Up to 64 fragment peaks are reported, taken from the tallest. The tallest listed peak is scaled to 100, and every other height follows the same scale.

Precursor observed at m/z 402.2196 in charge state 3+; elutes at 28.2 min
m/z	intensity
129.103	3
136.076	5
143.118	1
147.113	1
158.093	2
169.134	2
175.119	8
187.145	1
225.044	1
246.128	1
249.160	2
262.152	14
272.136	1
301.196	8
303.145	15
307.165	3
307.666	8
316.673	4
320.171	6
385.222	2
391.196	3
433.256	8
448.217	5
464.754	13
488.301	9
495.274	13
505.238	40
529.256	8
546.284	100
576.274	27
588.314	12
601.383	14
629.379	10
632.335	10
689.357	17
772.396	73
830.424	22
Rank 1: IYRPVAGGESR
Reliability: confident, 99%
Other candidates: none in contention
Modifications: none
Theoretical neutral mass: 1203.6360 Da
Error: +0.8 ppm
Explained intensity: 70%
Cleavages seen: 9 of 10
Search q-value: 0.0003
Protein match: Collagen alpha-1(XII) chain (COL12A1, Q99715)
Location: 756-766
Observed mass: 1203.637 Da
Specificity: one end was not made by the enzyme
Order taken from the database: P4-V5
Peak assignments:
* 136.076 = imm. Y
* 158.093 = y1-NH3
* 175.119 = y1
* 249.160 = a2
* 262.152 = y2
* 320.171 = YR internal
* 391.196 = y3
* 433.256 = b3
* 448.217 = y4
* 464.754 = y9²⁺
* 505.238 = y5
* 546.284 = y10²⁺
* 576.274 = y6
* 601.383 = a5
* 629.379 = b5
* 772.396 = y8

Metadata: Sample: Homo sapiens. The study asks whether the tumor extracellular matrix directly educates tumor-associated macrophage phenotypes in ovarian cancer omental metastasis. Patient metastatic tissues were decellularized, and their ECM composition was profiled by ECM-focused proteomics; these profiles were grouped into ECM composition groups and related to disease score and immune cell counts. Monocytes were then cultured on the decellularized tissues. Experimental condition: clinical group: ovarian cancer metastasis; extract: ECM enrichment, urea solubilization, trypsin digest. Proteins were cut into peptides with trypsin. The experiment used Q Exactive as its mass spectrometer.